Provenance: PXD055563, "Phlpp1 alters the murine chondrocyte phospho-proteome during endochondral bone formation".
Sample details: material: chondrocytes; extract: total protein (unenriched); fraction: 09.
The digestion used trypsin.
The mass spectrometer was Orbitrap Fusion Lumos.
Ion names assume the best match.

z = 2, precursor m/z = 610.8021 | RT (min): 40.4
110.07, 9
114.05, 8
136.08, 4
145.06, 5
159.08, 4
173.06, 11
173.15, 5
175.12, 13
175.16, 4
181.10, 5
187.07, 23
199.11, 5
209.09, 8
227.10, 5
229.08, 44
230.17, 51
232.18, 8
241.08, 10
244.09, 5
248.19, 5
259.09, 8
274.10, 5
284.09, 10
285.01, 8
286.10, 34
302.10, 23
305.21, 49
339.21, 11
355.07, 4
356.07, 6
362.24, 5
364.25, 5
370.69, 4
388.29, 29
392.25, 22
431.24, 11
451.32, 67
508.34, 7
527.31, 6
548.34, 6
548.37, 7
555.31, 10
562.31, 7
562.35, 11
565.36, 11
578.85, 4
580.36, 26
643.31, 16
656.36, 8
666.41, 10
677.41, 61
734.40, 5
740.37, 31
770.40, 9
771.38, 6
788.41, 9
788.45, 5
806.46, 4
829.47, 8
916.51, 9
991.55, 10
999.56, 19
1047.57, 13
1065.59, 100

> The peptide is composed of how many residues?
Number of residues: 8.

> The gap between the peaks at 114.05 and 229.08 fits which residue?
The spacing comes out at 115.03. That corresponds to aspartate (D), residue mass 115.03.

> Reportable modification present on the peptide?
Yes. Reportable: acetylation on the N-terminus and a TMTpro tag on K8.

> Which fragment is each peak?
y1 at 451.32, y3 at 677.41, whole tag at 305.21, b2 at 229.08, b3 at 286.10, y2 at 580.36, internal-DGE at 302.10, y2-H2O at 562.35, internal-DGE-H2O at 284.09, b1 at 114.05, y4-H2O at 788.45, y4 at 806.46

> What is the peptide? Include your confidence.
[Acetyl]-ADGEEPEK[TMTpro]
Estimated confidence: secure

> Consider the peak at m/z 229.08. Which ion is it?
m/z 229.08 corresponds to b2, i.e. the first 2 residues (AD), charge 1+.